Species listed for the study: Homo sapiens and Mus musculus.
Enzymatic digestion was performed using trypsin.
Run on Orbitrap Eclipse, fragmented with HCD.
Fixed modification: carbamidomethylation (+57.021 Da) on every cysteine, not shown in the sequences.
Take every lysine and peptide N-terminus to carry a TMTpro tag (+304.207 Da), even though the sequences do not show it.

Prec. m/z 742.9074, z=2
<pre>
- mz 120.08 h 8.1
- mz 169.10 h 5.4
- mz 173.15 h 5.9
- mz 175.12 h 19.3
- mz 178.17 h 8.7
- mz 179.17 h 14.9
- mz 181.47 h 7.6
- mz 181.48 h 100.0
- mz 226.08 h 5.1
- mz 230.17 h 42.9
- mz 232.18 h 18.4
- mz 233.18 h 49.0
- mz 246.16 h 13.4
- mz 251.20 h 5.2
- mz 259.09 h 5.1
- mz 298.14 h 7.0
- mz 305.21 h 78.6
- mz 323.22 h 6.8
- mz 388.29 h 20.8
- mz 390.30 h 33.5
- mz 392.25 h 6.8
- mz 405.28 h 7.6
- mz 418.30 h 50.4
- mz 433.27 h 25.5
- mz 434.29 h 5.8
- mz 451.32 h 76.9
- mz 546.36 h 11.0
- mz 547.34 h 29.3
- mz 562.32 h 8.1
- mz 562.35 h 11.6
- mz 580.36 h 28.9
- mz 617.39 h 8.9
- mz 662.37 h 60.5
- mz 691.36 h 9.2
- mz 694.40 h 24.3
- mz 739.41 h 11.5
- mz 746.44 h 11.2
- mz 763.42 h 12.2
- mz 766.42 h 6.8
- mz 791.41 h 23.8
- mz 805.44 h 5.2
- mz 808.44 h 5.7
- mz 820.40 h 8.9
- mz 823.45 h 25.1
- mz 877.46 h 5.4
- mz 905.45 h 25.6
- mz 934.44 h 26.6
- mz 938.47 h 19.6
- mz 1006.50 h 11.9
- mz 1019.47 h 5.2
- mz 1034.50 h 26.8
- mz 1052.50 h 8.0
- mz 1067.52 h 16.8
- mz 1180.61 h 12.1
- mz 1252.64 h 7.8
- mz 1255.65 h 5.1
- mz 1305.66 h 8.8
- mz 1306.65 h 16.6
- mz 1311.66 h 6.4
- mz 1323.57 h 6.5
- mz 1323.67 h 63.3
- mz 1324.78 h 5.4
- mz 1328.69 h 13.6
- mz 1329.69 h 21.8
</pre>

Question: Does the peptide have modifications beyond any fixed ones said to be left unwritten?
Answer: Negative.

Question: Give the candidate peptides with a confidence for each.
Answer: LEDENEK
Reliability: near certain, 99%

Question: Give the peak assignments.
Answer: 305.21 (whole tag), 390.30 (a_1+), 418.30 (b_1+), 434.29 (y_1-NH3+), 451.32 (y_1+), 547.34 (b_2+), 562.35 (y_2-H2O+), 580.36 (y_2+), 662.37 (b_3+), 694.40 (y_3+), 763.42 (a_4+), 791.41 (b_4+), 805.44 (y_4-H2O+), 823.45 (y_4+), 877.46 (a_5+), 905.45 (b_5+), 938.47 (y_5+), 1006.50 (a_6+), 1034.50 (b_6+), 1067.52 (y_6+)

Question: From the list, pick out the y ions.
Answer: y1, y2, y3, y4, y5 and y6.

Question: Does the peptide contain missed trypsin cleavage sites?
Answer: Missed sites: 0.

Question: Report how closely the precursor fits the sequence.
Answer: That is an error of -0.9 ppm, since the calculated m/z is 742.9080.